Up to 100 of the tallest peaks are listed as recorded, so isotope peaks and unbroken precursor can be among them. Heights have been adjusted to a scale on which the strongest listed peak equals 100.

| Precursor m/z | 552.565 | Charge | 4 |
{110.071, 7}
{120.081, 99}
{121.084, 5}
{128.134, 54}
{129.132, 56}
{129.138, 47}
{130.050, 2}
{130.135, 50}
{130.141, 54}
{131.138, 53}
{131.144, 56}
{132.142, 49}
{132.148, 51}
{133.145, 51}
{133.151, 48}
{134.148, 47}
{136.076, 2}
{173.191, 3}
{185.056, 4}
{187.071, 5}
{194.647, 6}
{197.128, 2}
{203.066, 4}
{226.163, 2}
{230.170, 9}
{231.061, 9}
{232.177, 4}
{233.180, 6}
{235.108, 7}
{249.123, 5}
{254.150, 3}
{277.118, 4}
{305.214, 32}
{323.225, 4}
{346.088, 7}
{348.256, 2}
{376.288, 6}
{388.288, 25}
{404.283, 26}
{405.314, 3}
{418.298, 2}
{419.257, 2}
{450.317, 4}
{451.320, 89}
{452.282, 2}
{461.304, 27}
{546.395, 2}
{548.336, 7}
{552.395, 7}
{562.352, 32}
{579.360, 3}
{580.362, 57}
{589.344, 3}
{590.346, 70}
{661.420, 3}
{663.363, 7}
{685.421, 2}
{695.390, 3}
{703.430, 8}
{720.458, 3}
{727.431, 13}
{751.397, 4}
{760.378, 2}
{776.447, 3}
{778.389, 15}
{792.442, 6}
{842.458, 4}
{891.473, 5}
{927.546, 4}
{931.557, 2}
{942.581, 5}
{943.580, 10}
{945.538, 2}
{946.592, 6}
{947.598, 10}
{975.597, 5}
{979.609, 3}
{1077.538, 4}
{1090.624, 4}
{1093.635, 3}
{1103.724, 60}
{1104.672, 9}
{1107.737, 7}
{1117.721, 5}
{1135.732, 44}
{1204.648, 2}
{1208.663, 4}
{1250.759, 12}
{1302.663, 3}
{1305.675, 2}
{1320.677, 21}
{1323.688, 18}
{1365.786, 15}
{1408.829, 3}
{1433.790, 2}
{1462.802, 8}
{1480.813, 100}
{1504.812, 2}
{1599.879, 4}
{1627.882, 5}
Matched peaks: immonium F at 120.081; immonium F isotope at 121.084; tag reporter at 128.134; tag reporter at 129.132; tag reporter at 129.138; tag reporter at 130.135; tag reporter at 130.141; tag reporter at 131.138; tag reporter at 131.144; tag reporter at 132.142; tag reporter at 132.148; tag reporter at 133.145; tag reporter at 133.151; tag reporter at 134.148; internal-GE at 187.071; internal-DD-CO at 203.066; y1(2+) at 226.163; internal-DD at 231.061; internal-FE-CO at 249.123; internal-FE at 277.118; cleaved tag at 305.214; internal-DDD at 346.088; a1 at 376.288; b1 at 404.283; y1 at 451.320; b2 at 461.304; internal-LK(tmtpro) at 546.395; internal-K(tmtpro)D at 548.336; a3 at 562.352; y2 at 580.362; b3 at 590.346; internal-LK(tmtpro)D at 661.420; internal-K(tmtpro)DD at 663.363; b4-H2O at 685.421; b4 at 703.430; y3 at 727.431; internal-LK(tmtpro)DD at 776.447; internal-K(tmtpro)DDD at 778.389; y4 at 842.458; a5 at 1107.737; b5-H2O at 1117.721; b5 at 1135.732; b6 at 1250.759; b7 at 1365.786; b8-H2O at 1462.802; b8 at 1480.813; y7 at 1504.812; y8-H2O at 1599.879; b9 at 1627.882
Peptide call: (tmtpro)-VGELK(tmtpro)DDDFEK(tmtpro)
Conf.: 99%
Formula: C80[13C]21H162N16[15N]6O31; Intensity explained: 81%; Backbone bonds with an ion: 10 of 10; Source protein: Dual specificity mitogen-activated protein kinase kinase 1 (Map2k1, Q01986); Precursor neutral mass: 2206.231 Da; Residues whose order the peaks leave open: none

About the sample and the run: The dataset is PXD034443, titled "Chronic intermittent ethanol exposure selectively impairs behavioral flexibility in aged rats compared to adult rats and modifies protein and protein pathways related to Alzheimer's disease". Sample from Rattus norvegicus. Recorded for this sample: material: hippocampus; time: aged (70 weeks old at start); tmt mix: ethanol gavage and water gavage rats; fraction: 23. Digest: trypsin. Spectra from Q Exactive HF.